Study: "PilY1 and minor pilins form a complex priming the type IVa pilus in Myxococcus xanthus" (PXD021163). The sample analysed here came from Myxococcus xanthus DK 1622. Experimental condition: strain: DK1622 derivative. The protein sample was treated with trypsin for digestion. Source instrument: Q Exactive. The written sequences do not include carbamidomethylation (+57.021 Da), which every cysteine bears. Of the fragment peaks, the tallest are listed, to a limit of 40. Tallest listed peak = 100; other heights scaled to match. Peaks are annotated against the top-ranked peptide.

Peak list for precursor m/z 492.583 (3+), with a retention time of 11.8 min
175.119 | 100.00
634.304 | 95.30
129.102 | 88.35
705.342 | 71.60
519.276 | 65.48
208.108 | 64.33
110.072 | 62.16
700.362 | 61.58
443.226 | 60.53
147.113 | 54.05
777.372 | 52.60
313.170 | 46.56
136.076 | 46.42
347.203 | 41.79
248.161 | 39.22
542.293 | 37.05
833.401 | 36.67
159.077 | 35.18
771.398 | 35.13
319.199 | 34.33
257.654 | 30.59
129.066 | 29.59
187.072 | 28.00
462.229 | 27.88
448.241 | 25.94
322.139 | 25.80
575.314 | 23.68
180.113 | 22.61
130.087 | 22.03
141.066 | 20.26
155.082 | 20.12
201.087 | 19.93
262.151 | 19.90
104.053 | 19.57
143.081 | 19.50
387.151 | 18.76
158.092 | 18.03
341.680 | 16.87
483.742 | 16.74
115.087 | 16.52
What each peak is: y1 +K (147.11), y2 +T (248.16), y3 +A (319.20), y4 +E (448.24), y5 +A (519.28), y6 +D (634.30), y7 +A (705.34), y9 +GA (833.40), b4 (443.23), b5 +V (542.29), b7 +TG (700.36), b8 +A (771.40), y1-H2O (129.10), y1-NH3 (130.09), b6-H2O++ (313.17), b7-H2O++ (341.68), internal AA-CO (115.09), internal GA (129.07), internal TG-H2O (141.07), internal AA (143.08), internal TG (159.08), internal AD (187.07), internal AE (201.09), internal ADAE (387.15)
Ranked matches:
- KAQDVTGAADAEATK (very strong)
Molecular formula: C60H102N18O25
Calculated monoisotopic mass: 1474.7264 Da
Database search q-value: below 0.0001
Taxon: Myxococcus xanthus